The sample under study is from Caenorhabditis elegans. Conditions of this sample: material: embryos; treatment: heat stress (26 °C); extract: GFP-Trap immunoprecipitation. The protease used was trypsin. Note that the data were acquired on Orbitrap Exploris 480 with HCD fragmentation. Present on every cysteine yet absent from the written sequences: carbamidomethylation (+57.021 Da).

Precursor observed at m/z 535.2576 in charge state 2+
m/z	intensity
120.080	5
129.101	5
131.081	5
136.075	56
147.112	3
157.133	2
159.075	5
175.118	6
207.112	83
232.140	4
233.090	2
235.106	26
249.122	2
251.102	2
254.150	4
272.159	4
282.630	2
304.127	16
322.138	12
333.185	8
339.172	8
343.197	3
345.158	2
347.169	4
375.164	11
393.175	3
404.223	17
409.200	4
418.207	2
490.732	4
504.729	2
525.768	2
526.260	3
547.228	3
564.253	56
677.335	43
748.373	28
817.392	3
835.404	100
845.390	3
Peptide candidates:
1) AYSALCATGR - 0.99
Molecular formula: C44H72N14O15S
Intensity explained: 94%
Bond coverage: 8 of 9
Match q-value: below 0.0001
From protein: N-terminal acetyltransferase B complex subunit NAA25 homolog (cra-1, Q21986)
Measured neutral mass: 1068.501 Da
Order taken from the database: A1-Y2
Ion assignments: internal SA-28 at 131.081, immonium Y at 136.075, internal SA at 159.075, y1 at 175.118, a2 at 207.112, y2 at 232.140, internal YS-18 at 233.090, b2 at 235.106, internal YS at 251.102, internal SAL-18 at 254.150, internal SAL at 272.159, y5^2 at 282.630, b3-18 at 304.127, b3 at 322.138, y3 at 333.185, y6^2 at 339.172, internal ALC at 345.158, b4-18 at 375.164, b4 at 393.175, y4 at 404.223, y8-18^2 at 409.200, y8^2 at 418.207, y9-18^2 at 490.732, y5-17 at 547.228, y5 at 564.253, y6 at 677.335, y7 at 748.373, y8-18 at 817.392, y8 at 835.404